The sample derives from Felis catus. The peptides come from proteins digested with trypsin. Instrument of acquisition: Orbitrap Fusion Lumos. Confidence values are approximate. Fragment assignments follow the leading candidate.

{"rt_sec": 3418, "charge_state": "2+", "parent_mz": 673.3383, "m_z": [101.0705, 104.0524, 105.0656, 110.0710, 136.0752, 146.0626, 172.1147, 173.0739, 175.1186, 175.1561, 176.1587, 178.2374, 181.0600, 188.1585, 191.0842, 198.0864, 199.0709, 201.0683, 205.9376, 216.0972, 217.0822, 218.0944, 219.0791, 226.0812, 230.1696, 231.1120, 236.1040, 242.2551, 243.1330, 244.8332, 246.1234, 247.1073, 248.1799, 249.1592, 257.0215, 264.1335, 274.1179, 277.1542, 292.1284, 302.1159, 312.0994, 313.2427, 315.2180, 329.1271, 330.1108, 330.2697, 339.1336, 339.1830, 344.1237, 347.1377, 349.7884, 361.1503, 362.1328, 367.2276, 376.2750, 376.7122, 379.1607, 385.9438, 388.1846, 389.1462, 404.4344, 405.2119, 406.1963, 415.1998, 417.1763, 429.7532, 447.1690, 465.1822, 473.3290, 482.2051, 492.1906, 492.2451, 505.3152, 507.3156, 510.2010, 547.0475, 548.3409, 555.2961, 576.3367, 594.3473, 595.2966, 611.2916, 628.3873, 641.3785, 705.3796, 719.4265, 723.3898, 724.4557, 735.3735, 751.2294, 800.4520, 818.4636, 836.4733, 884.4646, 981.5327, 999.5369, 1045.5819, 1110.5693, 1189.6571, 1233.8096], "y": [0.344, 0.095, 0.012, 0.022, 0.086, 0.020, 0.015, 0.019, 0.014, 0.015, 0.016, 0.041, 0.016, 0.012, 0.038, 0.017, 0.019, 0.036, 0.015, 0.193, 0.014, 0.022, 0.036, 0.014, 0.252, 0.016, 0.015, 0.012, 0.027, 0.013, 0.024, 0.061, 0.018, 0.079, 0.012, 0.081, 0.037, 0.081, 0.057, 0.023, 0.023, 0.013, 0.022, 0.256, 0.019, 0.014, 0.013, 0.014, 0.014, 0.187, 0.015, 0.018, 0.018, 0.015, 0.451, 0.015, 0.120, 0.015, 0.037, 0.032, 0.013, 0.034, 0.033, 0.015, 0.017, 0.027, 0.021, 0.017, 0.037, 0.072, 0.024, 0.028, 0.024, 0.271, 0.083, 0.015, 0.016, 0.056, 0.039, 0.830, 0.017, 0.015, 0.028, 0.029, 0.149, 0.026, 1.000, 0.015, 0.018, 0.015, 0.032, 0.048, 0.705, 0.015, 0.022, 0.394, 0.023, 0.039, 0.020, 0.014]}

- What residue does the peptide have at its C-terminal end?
  It is lysine (K).

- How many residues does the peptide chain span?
  Residue count: 9.

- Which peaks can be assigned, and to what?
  {"y1": 376.28, "y2": 507.32, "y3": 594.35, "y4": 723.39, "y5": 836.47, "y6": 999.54, "b2": 219.08, "b3": 347.14, "b4": 510.20, "y3-H2O": 576.34, "y4-H2O": 705.38, "y5-H2O": 818.46, "y6-H2O": 981.53, "y7-NH3": 1110.57, "y7-H2O++": 555.30, "b2-H2O": 201.07, "b3-H2O": 329.13, "b3-NH3": 330.11, "b4-H2O": 492.19, "a2": 191.08, "a4": 482.21, "internal SQ-H2O": 198.09, "internal ES-H2O": 199.07, "internal SQ": 216.10, "internal ES": 217.08, "internal LE": 243.13, "internal YL-CO": 249.16, "internal QY-CO": 264.13, "internal YL": 277.15, "internal QY": 292.13, "internal SQY-H2O": 361.15, "internal SQY": 379.16, "internal YLE-H2O": 388.18, "internal QYL": 405.21, "internal YLE": 406.20, "internal SQYL": 492.25, "immonium Q": 101.07, "immonium M": 104.05, "immonium Y": 136.08, "intact tag": 230.17}

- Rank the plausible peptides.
  MSQYLESMK[TMT6plex]
Posterior probability: 99%

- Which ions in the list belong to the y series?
  y1, y2, y3, y4, y5 and y6.

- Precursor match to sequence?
  The error is 0.0 ppm relative to the theoretical m/z of 673.3383.

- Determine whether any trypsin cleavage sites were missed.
  Missed cleavages: none.

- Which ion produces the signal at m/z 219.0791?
  Peak m/z 219.0791 -> b2: the first 2 residues (MS), charge 1+.